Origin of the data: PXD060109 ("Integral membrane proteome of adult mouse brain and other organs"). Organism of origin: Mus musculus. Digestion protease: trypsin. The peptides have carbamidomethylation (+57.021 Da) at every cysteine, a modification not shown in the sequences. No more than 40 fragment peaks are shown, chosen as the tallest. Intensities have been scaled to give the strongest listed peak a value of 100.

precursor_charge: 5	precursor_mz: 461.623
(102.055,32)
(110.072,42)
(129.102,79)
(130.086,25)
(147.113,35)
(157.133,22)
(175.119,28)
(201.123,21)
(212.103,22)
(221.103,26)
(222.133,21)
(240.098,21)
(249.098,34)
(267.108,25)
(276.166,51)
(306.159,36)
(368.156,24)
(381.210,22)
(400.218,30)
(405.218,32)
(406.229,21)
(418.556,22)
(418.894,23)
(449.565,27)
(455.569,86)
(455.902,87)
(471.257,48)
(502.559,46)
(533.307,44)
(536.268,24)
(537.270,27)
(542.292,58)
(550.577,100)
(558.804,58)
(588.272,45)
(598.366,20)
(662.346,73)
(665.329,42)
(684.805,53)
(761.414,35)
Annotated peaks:
| m/z | ion |
|---|---|
| 102.055 | imm E |
| 110.072 | imm H |
| 175.119 | y1 |
| 276.166 | y2 |
| 381.210 | y6^2 |
| 400.218 | b4 |
| 471.257 | b5 |
| 502.559 | y13^3 |
| 533.307 | y4 |
| 542.292 | b6 |
| 550.577 | y15^3 |
| 588.272 | y16^3 |
| 662.346 | y5 |
| 684.805 | y12^2 |
| 761.414 | y6 |
Suggested sequence: AKEAAALGSHGSCSSEVEKETR
Est. probability: 0.99
PTMs: only the fixed ones; Calculated mass: 2303.0812 Da; Intensity explained: 45%; Bond coverage: 11 of 21; From protein: V-type proton ATPase subunit G 1 (Atp6v1g1, Q9CR51); Residues whose order the peaks leave open: A1-A4, G8-S9, G11-E16, K19-E20